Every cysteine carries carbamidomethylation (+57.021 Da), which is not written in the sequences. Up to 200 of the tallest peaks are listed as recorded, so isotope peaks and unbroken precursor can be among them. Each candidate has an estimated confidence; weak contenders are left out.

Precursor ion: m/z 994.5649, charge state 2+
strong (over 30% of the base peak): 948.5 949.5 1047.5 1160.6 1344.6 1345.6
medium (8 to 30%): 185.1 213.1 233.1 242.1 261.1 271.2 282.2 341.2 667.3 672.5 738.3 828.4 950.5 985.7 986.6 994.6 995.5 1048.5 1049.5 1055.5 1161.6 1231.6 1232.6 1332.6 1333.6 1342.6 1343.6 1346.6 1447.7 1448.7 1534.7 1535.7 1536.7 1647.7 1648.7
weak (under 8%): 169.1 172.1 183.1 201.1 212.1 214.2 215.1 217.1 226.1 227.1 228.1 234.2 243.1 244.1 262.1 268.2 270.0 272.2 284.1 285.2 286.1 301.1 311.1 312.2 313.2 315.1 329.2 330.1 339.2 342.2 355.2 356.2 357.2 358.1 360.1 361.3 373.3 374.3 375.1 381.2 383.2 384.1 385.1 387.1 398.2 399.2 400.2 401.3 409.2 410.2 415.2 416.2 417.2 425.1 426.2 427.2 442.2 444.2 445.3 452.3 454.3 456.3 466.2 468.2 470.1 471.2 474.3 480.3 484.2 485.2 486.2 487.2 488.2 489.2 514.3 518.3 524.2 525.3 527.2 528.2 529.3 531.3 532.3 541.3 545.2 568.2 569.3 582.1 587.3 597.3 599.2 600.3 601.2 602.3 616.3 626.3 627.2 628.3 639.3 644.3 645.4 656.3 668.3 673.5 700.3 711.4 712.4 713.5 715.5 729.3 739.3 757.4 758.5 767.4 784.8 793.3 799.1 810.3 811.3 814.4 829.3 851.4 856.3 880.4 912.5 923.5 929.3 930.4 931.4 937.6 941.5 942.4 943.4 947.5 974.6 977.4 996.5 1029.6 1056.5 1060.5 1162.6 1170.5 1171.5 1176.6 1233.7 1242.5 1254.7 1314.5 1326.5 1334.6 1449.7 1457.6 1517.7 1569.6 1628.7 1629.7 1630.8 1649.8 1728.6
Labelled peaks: 282.2 [y2 +PR(+10.01)] | 381.2 [y3 +V] | 518.3 [y4 +H] | 738.3 [y6 +GY] | 851.4 [y7 +I] | 948.5 [y8 +P] | 1047.5 [y9 +V] | 1160.6 [y10 +I] | 1231.6 [y11 +A] | 1332.6 [y12 +T] | 667.3 [y12^2] | 1447.7 [y13 +D] | 1534.7 [y14 +S] | 1647.7 [y15 +L] | 213.1 [b2 +VL] | 341.2 [b3 +Q] | 454.3 [b4 +L] | 541.3 [b5 +S] | 656.3 [b6 +D] | 757.4 [b7 +T] | 828.4 [b8 +A] | 941.5 [b9 +I] | 930.4 [y8-H2O] | 639.3 [b6-NH3] | 810.3 [b8-H2O] | 923.5 [b9-H2O] | 313.2 [a3] | 426.2 [a4] | 628.3 [a6] | 729.3 [a7] | 185.1 [y1 or a2] | 985.7 [prec-H2O^2] | 829.3 [b8+i] | 949.5 [y8+i] | 1048.5 [y9+i] | 1161.6 [y10+i] | 1333.6 [y12+i] | 1448.7 [y13+i] | 1648.7 [y15+i]
Candidate sequences: {"VLQLSDTAIVPIGYHVPR(+10.01)": "99%"}
PTMs: a heavy SILAC label on R18
Monoisotopic mass: 1987.1130 Da
Error: +1.1 ppm
Matched intensity: 39%
Backbone bonds with an ion: 14 of 17
Source protein: Coronin-7 (CORO7, P57737)
Position in protein: 330-347
Taxon: Homo sapiens
Precursor neutral mass: 1987.115 Da

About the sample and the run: Sample source (organism): Homo sapiens. Spectra were acquired on Orbitrap Fusion. The fragment scans are low resolution (about ±0.5 m/z).